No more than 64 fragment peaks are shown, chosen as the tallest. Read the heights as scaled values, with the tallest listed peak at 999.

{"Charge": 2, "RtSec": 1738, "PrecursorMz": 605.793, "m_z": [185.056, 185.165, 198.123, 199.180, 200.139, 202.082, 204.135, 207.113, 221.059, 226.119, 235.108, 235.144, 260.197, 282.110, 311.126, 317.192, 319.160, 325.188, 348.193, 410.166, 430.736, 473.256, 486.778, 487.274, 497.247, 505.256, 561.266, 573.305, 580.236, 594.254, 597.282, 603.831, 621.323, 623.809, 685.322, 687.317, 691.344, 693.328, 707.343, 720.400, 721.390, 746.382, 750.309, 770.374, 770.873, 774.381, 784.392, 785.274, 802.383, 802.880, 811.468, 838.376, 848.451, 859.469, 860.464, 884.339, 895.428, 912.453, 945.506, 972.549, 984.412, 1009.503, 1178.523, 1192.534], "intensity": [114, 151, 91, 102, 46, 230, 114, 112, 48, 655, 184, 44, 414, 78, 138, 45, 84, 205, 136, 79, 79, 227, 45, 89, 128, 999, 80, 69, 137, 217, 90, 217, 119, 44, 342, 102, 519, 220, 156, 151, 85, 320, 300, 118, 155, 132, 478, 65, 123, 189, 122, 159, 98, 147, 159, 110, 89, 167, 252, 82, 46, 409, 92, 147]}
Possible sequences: {"SNPQVYM(ox)DIK": "confident, 99%"}
Formula: C52H83N13O18S
Monoisotopic mass: 1209.5700 Da
Intensity explained: 42%
Cleavages seen: 5 of 9
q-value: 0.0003
Order not fixed by the main ion series: S1-N2, Y6-D8, I9-K10
Fragment assignments:
- 260.197: y2
- 685.322: y5
- 784.392: y6
- 912.453: y7
- 1009.503: y8
- 505.256: y8^2
- 202.082: b2
- 621.323: y5-CH4SO
- 848.451: y7-CH4SO
- 895.428: y7-NH3
- 945.506: y8-CH4SO
- 473.256: y8-CH4SO^2
- 185.056: b2-NH3
- 282.110: b3-NH3
- 410.166: b4-NH3
- 597.282: precursor-NH3^2
- 325.188: internal PQV
- 750.309: internal PQVYM(ox)D

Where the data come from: The biological source of the sample is Homo sapiens. The sample: health: colorectal cancer. Proteins were subjected to digestion with trypsin. Instrument: Q Exactive (fragmentation by HCD).